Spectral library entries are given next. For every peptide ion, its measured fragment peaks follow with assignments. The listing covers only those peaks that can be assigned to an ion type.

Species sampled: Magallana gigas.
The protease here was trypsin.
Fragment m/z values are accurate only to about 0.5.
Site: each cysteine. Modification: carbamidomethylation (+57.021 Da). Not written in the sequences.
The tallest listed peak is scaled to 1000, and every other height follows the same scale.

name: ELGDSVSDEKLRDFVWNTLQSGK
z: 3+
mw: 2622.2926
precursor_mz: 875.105
masses: [484.26, 532.34, 714.03, 723.13, 726.21, 737.36, 747.45, 748.54, 782.71, 787.39, 794.73, 832.36, 837.09, 846.10, 911.18, 933.45, 934.53, 939.14, 968.67, 1012.21, 1032.64, 1061.75, 1094.27, 1105.28, 1162.94, 1179.61, 1180.70, 1191.25, 1277.63, 1294.79]
heights: [118, 58, 389, 129, 82, 1000, 165, 72, 146, 56, 631, 203, 138, 295, 572, 327, 163, 68, 202, 808, 155, 286, 81, 357, 98, 264, 164, 540, 61, 65]
assignment: ["b_5-H2O+ or y_12+++", "y_5+", "b_13-H2O++", "b_13++", "y_12++", "y_19+++", "y_7+", "y_7+ iso1", "y_13++", "b_14-H2O++", "y_21+++", "y_22+++", "b_15-H2O++", "b_15++", "y_15++", "y_8+", "y_8+ iso1", "b_16++", "y_16++", "y_17++", "y_9+", "y_18++", "b_19-H2O++", "y_19++", "y_20++", "y_10+", "y_10+ iso1", "y_21++", "y_11-NH3+", "y_11+"]
Reliability: 0.99

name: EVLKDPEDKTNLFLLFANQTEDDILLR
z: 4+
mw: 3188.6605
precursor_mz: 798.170
masses: [401.29, 585.22, 739.62, 744.44, 773.13, 873.45, 874.52, 930.74, 951.82, 968.42, 974.41, 975.48, 987.69, 1006.13]
heights: [58, 61, 161, 53, 198, 124, 79, 268, 108, 465, 108, 67, 130, 1000]
assignment: ["y_3+", "b_5+", "b_19+++", "y_6+", "b_20+++", "y_7+", "y_7+ iso1", "b_24+++", "b_16++ or y_16-H2O++", "b_25+++", "y_8+", "y_8+ iso1", "b_17++", "b_26+++"]
Reliability: 0.99